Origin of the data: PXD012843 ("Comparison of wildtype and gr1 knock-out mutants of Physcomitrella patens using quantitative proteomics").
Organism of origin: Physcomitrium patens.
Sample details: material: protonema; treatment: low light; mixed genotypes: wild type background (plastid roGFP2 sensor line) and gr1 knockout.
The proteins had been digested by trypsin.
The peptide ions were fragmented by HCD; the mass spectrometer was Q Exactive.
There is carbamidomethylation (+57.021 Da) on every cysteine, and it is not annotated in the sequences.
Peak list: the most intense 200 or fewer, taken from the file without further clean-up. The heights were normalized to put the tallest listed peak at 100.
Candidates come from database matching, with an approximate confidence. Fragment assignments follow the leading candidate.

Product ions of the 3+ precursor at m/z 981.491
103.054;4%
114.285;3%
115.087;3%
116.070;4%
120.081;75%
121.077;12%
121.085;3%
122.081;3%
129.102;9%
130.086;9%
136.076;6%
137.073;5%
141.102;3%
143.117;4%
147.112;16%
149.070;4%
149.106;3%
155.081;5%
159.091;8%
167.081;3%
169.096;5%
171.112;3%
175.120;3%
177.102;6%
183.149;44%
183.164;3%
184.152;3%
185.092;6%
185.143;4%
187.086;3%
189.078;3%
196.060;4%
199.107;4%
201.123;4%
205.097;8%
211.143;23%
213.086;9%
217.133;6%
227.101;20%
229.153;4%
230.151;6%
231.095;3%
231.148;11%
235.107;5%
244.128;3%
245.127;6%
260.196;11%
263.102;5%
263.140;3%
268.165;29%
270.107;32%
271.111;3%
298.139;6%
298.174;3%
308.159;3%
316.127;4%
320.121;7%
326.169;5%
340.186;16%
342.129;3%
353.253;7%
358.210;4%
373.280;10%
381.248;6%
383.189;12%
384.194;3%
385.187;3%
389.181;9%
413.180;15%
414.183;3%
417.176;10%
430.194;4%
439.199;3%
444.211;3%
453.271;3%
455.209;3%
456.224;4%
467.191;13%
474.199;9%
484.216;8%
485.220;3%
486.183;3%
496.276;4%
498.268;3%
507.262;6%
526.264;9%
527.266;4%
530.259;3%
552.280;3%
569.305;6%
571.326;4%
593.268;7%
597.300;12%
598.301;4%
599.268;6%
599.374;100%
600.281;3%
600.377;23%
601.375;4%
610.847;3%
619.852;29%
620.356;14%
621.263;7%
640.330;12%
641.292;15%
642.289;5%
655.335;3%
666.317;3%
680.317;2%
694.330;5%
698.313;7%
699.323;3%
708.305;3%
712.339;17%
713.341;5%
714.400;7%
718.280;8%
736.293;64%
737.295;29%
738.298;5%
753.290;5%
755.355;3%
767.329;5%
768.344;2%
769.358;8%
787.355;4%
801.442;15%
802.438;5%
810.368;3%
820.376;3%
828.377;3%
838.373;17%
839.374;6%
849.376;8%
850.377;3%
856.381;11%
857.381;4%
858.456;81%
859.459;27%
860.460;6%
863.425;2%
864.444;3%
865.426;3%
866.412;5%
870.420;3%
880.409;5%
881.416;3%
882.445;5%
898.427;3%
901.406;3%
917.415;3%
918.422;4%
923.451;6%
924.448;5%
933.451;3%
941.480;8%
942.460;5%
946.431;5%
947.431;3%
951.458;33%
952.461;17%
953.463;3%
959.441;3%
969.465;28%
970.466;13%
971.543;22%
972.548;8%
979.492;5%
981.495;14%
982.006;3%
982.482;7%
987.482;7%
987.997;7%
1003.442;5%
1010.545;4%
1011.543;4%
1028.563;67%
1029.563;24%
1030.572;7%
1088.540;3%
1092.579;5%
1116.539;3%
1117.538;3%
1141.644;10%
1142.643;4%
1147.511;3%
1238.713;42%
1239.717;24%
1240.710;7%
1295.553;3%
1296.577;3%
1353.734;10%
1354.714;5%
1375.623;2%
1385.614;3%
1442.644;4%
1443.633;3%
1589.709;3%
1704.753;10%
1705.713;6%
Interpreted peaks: 599.374 y5, 858.456 y8, 120.081 F immonium, 1028.563 y10, 183.149 internal LP-CO, 1238.713 y12, 951.458 b9-H2O, 270.107 internal PGD, 619.852 y12 2+, 268.165 internal LPG, 969.465 b9, 859.459 y8 isotope, 1239.717 y12 isotope, 1029.563 y10 isotope, 600.377 y5 isotope, 211.143 internal LP, 971.543 y9, 227.101 internal PE, 838.373 b8-H2O, 952.461 b9-H2O isotope, 712.339 b6, 340.186 internal PEL, 147.112 y1, 641.292 internal PEWLD, 801.442 y7, 413.180 internal PEW, 620.356 y12 2+ isotope, 970.466 b9 isotope, 467.191 internal DFGF, 383.189 internal LPGD, 597.300 b5, 260.196 y2, 856.381 b8, 1704.753 b16, 417.176 internal PGDF, 1353.734 y13, 1141.644 y11, 373.280 y3, 130.086 y1-NH3, 474.199 internal PGDFG, 526.264 internal PEWL, 129.102 y1-H2O, 213.086 internal DP, 205.097 internal FG, 484.216 b4, 769.358 b7, 972.548 y9 isotope, 159.091 W immonium, 320.121 internal GDF, 1030.572 y10 2nd isotope, 1240.710 y12 2nd isotope, 698.313 internal PEWLDG, 621.263 internal PGDFGF, 987.482 y19 2+, 714.400 y6, 177.102 internal FG-CO, 298.139 b3, 381.248 internal PLGL, 860.460 y8 2nd isotope, 185.092 internal DP-CO, 839.374 b8-H2O isotope, 569.305 a5, 263.102 internal DF, 713.341 b6 isotope, 882.445 y25 3+, 326.169 internal DPL, 155.081 internal PG, 694.330 b6-H2O, 169.096 b2, 642.289 internal PEWLD isotope, 802.438 y7 isotope, 235.107 internal DF-CO, 857.381 b8 isotope, 1142.643 y11 isotope, 1011.543 y10-NH3, 199.107 internal PE-CO, 143.117 internal LG-CO, 601.375 y5 2nd isotope, 1010.545 y10-H2O, 1442.644 b14, 456.224 a4, 201.123 internal SL, 527.266 internal PEWL isotope, 571.326 y11 2+, 598.301 b5 isotope, 316.127 internal EW, 171.112 internal LG, 271.111 internal PGD isotope, 453.271 internal PELL, 953.463 b9-H2O 2nd isotope, 141.102 a2, 414.183 internal PEW isotope, 384.194 internal LPGD isotope, 298.174 internal SLP, 342.129 internal DPE, 184.152 internal LP-CO isotope, 485.220 b4 isotope, 1385.614 b13, 455.209 internal DPEL, 1589.709 b15, 610.847 y12-H2O 2+, 121.085 F immonium isotope
Best match: APEWLDGSLPGDFGFDPLGLGSDPELLK, confident
Modified residues: none | Explained intensity: 72% | Measured neutral mass: 2941.451 Da | Stretches of unproven order: A1-P2, P10-F13, P24-E25